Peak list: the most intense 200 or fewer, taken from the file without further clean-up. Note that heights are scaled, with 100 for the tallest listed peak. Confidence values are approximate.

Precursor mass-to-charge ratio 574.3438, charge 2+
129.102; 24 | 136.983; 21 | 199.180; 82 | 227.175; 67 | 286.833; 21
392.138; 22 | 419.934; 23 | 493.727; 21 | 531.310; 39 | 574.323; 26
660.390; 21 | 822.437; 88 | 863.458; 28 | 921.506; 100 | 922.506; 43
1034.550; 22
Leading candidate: LLVYQAAELK
Chance of being right: 90%
Theoretical neutral mass: 1146.6649 Da | Precursor mass error: +7.1 ppm | Bond coverage: 3 of 9 | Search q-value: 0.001 | From protein: Acyl-CoA dehydrogenase (CPZ25_000965, A0A4V1GLI8) | Location: 297-306
Annotation: 129.102: y1-H2O, 199.180: a2, 227.175: b2, 531.310: y5, 822.437: y7, 921.506: y8, 922.506: y8 iso1

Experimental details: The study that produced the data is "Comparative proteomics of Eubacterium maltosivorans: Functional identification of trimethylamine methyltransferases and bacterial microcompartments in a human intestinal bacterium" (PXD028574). The sample was prepared from Eubacterium maltosivorans. Recorded for this sample: material: cells; medium: basal medium with 2.5 g/L peptone and 2.5 g/L yeast extract; treatment: carnitine; dose: 20 mM; time: late exponential phase. Proteolysis: trypsin. Instrument: Orbitrap Exploris 480; fragmentation: HCD.